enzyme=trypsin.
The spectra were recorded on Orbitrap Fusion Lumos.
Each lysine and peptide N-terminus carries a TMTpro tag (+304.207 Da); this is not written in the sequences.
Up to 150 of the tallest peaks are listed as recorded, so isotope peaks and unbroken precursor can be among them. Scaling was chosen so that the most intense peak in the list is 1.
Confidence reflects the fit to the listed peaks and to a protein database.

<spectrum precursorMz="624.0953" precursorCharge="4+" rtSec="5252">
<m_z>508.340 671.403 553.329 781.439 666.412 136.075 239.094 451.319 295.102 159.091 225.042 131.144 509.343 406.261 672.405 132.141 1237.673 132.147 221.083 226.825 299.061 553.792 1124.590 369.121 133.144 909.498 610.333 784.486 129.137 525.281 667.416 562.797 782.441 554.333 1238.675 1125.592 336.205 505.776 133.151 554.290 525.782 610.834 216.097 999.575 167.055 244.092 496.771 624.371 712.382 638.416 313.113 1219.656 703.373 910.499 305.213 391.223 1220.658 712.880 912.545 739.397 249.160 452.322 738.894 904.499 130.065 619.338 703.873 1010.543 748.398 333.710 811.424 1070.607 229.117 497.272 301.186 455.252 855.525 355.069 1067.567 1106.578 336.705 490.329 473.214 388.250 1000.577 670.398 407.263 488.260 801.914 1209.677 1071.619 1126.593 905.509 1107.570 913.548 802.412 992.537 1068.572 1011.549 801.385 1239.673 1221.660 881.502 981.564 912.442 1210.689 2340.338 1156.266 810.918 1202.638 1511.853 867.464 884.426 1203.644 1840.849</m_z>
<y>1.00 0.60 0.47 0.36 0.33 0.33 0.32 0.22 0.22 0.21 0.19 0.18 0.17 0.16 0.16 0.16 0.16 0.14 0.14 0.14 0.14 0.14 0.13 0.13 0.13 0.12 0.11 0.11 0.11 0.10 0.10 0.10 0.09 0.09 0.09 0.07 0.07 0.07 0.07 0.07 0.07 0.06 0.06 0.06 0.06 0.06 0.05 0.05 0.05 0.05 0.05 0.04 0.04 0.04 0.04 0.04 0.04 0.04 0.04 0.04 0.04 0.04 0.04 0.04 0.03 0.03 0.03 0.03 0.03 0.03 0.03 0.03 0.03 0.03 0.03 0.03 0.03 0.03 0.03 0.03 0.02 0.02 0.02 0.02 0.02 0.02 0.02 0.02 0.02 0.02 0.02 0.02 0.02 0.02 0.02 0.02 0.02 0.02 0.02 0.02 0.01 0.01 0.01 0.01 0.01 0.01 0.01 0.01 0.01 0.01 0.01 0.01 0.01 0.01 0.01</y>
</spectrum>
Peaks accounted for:
- reporter ion, 129.137
- reporter ion, 131.144
- reporter ion, 132.141
- reporter ion, 132.147
- reporter ion, 133.144
- reporter ion, 133.151
- Y immonium, 136.075
- W immonium, 159.091
- int(TGG), 216.097
- int(LD), 229.117
- int(DQ), 244.092
- cleaved tag, 305.213
- y3++, 336.205
- y3++ 13C, 336.705
- b1, 406.261
- b1 13C, 407.263
- y1, 451.319
- y1 13C, 452.322
- y2-H2O, 490.329
- y2, 508.340
- y2 13C, 509.343
- b2, 553.329
- b2 13C, 554.333
- a3, 638.416
- b3, 666.412
- b3 13C, 667.416
- y3, 671.403
- y3 13C, 672.405
- b4, 781.439
- b4 13C, 782.441
- y4, 784.486
- y5, 855.525
- a5, 881.502
- b5, 909.498
- b5 13C, 910.499
- y6, 912.545
- y6 13C, 913.548
- y7-H2O, 981.564
- b6-H2O, 992.537
- y7, 999.575
- y7 13C, 1000.577
- b6, 1010.543
- b6 13C, 1011.549
- b7, 1067.567
- b7 13C, 1068.572
- y8, 1070.607
- y8 13C, 1071.619
- b8-H2O, 1106.578
- b8, 1124.590
- b8 13C, 1125.592
- b8 13C2, 1126.593
- a9, 1209.677
- a9 13C, 1210.689
- b9-H2O, 1219.656
- b9-H2O 13C, 1220.658
- b9-H2O 13C2, 1221.660
- b9, 1237.673
- b9 13C, 1238.675
- b9 13C2, 1239.673
Rank 1: TFLDQTGGLWASGALYGK (prob. 99%)
Modified residues: only the fixed ones
Calculated mass: 2492.3561 Da
Mass error: -1.6 ppm
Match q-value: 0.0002
Residues the ladder does not order: none